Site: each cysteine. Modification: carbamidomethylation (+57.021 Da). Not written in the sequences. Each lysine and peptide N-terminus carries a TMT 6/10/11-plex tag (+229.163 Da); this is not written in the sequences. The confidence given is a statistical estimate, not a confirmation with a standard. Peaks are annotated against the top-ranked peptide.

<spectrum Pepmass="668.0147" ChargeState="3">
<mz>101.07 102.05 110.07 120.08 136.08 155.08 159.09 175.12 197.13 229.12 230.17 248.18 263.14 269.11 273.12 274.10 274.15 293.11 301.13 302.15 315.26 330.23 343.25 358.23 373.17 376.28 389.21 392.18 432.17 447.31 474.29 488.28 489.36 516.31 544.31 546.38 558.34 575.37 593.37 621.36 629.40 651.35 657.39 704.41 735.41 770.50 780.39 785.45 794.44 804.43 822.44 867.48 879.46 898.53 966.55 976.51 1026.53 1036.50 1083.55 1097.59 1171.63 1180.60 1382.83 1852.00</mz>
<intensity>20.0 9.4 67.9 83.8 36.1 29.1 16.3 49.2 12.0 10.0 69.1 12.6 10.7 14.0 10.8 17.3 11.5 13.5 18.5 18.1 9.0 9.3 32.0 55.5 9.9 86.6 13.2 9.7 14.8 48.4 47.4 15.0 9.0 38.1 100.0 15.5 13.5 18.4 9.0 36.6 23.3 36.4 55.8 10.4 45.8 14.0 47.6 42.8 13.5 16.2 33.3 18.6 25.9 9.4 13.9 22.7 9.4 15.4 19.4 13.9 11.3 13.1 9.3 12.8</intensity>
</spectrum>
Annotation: y1 +R = 175.12; y3 +VD = 389.21; y4 +V = 488.28; y5 +Y = 651.35; y6 +E = 780.39; y7 +V = 879.46; y8 +F = 1026.53; y9 +G = 1083.55; y10 +P = 1180.60; b1 +L = 343.25; b2 +M = 474.29; b3 +F = 621.36; b4 +N = 735.41; b5 +S = 822.44; b7 +PG = 976.51; y2-NH3 = 273.12; b5-H2O = 804.43; a1 = 315.26; a3 = 593.37; a5 = 794.44; internal PGF = 302.15; internal VEY = 392.18; Imm-E = 102.05; Imm-F = 120.08; Imm-Y = 136.08; whole tag = 230.17
Candidates, best first:
- LMFNSPGFVEYVVDR: almost certain
Monoisotopic mass: 2001.0233 Da; Observed mass: 2001.022 Da

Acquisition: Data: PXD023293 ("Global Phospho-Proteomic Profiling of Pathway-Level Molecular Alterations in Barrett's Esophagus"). The sample derives from Homo sapiens. Recorded for this sample: material: esophageal biopsy; multiplexed: Barrett's esophagus, paired adjacent normal and non-Barrett's control biopsies. Digestion enzyme: trypsin. Acquisition instrument: Q Exactive HF-X. These are deconvoluted peaks, so an ion of higher charge, the precursor included, can appear at its 1+ m/z.